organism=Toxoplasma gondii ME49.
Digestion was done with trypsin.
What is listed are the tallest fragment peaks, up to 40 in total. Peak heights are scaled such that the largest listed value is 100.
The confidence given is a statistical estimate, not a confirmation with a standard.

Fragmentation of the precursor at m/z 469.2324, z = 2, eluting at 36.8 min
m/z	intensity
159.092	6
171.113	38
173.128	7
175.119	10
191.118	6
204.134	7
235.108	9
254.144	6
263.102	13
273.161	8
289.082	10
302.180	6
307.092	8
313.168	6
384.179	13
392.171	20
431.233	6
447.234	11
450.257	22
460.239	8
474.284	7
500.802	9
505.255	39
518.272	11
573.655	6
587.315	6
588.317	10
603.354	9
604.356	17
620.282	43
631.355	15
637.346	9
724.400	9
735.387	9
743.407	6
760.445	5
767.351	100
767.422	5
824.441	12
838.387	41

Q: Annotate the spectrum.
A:
ion	m/z
b2+	171.11
y1+	175.12
int. FD-CO	235.11
int. FD	263.10
y6++	384.18
y3+	392.17
y4+	505.26
y5+	620.28
y6+	767.35
y7+	838.39

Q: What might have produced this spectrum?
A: {"VAFDLC[+57.0215]GR": 0.99}

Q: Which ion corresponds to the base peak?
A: The ion y6+ gives the peak at m/z 767.351; it corresponds to the last 6 residues (FDLCGR), charge 1+.